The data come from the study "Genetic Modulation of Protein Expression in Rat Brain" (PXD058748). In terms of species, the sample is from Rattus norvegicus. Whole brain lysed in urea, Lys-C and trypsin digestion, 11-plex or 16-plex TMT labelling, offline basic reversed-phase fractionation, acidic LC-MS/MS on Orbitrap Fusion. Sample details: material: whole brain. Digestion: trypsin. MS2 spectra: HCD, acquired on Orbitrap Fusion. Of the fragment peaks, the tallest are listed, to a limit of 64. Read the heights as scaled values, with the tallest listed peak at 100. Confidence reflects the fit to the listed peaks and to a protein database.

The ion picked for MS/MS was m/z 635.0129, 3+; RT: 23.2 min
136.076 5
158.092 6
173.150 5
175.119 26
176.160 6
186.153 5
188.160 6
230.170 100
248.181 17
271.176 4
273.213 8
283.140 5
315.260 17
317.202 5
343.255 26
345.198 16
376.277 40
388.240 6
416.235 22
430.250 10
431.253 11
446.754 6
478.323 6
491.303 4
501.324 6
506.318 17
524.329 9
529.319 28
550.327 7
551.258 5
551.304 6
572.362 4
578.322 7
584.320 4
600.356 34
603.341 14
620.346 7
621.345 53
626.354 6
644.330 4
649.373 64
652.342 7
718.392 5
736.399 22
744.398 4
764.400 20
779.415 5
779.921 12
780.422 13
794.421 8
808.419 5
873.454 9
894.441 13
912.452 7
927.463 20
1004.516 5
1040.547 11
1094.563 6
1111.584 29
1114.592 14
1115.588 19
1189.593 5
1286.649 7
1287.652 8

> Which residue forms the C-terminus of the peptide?
Arginine, i.e. R.

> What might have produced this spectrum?
(tmt)-DALAPGQERPYSTIR
Certainty: 0.99

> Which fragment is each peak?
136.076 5 Imm-Y
158.092 6 y1-NH3
173.150 5 ?
175.119 26 y1
176.160 6 ?
186.153 5 ?
188.160 6 ?
230.170 100 whole tag
248.181 17 ?
271.176 4 y2-NH3
273.213 8 ?
283.140 5 internal PGQ
315.260 17 ?
317.202 5 a1
343.255 26 ?
345.198 16 b1
376.277 40 ?
388.240 6 a2
416.235 22 b2
430.250 10 ?
431.253 11 ?
446.754 6 y7++
478.323 6 ?
491.303 4 ?
501.324 6 a3
506.318 17 ?
524.329 9 ?
529.319 28 b3
550.327 7 ?
551.258 5 ?
551.304 6 ?
572.362 4 a4
578.322 7 ?
584.320 4 b9++
600.356 34 b4
603.341 14 ?
620.346 7 ?
621.345 53 ?
626.354 6 ?
644.330 4 ?
649.373 64 ?
652.342 7 y11++
718.392 5 y6-H2O
736.399 22 y6
744.398 4 y13++
764.400 20 ?
779.415 5 ?
779.921 12 y14++
780.422 13 y14++ isotope
794.421 8 ?
808.419 5 b13++
873.454 9 ?
894.441 13 ?
912.452 7 ?
927.463 20 ?
1004.516 5 y8-NH3
1040.547 11 ?
1094.563 6 ?
1111.584 29 ?
1114.592 14 ?
1115.588 19 ?
1189.593 5 y10-NH3
1286.649 7 y11-NH3
1287.652 8 y11-NH3 isotope

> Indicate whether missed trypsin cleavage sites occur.
None.

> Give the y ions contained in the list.
y1, y6, y7, y11, y13 and y14.

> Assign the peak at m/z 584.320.
The signal at m/z 584.320 corresponds to b9++, namely the first 9 residues (DALAPGQER), charge 2+.